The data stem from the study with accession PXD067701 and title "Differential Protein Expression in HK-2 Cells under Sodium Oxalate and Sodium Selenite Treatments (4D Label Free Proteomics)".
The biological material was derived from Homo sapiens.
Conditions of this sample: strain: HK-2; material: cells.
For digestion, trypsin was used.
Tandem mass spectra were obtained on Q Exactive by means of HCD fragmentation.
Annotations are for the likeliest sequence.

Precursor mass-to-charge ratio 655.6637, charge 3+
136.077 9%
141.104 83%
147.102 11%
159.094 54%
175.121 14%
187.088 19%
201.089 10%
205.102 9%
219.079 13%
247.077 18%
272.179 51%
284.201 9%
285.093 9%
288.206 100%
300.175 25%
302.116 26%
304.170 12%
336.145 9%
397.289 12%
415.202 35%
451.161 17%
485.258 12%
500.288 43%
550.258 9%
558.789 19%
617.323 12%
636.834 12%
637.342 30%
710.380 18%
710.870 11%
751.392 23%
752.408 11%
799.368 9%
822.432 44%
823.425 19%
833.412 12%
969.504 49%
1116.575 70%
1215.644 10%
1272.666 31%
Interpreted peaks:
159.094  imm(W)
175.121  y1
205.102  FG internal
247.077  DM internal
272.179  a2
288.206  y2
300.175  b2
302.116  WD internal
304.170  FGV internal
336.145  MFG internal
415.202  b3
485.258  y8^2+
500.288  y4
558.789  y9^2+
636.834  y11^2+
637.342  y5
751.392  y6
822.432  y7
833.412  y14^2+
969.504  y8
1116.575  y9
1215.644  y10
1272.666  y11
Shortlist:
1. IWDMFGVFFANHPDLR | 0.99
Formula: C94H129N23O22S
Calculated mass: 1963.9403 Da
Precursor mass error: +14.7 ppm
Backbone bonds with an ion: 12 of 15
Protein: NADH dehydrogenase [ubiquinone] iron-sulfur protein 3, mitochondrial (NDUFS3, O75489)
Location: 170-185
Observed mass: 1963.969 Da
Specificity: one end was not made by the enzyme
Order not fixed by the main ion series: I1-W2, M4-F5, P13-D14